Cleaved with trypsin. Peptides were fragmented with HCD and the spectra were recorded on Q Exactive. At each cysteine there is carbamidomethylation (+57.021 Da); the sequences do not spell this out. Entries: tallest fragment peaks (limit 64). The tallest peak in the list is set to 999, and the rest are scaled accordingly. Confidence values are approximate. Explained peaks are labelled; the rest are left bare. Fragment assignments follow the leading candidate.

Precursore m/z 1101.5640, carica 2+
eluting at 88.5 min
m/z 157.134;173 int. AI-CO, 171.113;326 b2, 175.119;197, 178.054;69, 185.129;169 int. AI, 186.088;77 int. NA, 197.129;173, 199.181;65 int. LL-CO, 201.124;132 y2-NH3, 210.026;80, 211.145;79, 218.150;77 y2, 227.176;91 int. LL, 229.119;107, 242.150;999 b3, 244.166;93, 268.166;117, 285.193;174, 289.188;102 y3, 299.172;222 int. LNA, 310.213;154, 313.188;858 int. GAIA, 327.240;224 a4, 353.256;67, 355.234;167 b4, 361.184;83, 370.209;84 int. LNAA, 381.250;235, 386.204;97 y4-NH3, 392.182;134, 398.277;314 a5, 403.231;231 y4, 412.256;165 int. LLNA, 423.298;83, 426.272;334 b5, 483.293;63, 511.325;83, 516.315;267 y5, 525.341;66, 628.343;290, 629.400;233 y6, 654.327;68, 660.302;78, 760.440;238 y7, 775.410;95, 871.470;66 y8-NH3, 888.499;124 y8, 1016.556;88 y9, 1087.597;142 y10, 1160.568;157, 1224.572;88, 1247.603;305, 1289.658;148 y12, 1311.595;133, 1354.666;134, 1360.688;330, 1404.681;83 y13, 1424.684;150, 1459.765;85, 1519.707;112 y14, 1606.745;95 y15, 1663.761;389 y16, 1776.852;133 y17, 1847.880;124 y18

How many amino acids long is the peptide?
Peptide length = 22 residues.

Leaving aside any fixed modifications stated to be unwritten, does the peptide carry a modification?
No reportable modification.

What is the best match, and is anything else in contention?
LGAIALGSDDSDAQQMLLNAAK 0.99

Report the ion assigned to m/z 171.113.
At m/z 171.113: b2, corresponding to the first 2 residues (LG), charge 1+.

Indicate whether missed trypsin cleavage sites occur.
Missed cleavages: none.

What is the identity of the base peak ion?
m/z: 242.150 | Ion: b3 | Description: the first 3 residues (LGA), charge 1+

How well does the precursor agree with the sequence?
m/z calculated: 1101.5572. Resulting error: +6.2 ppm.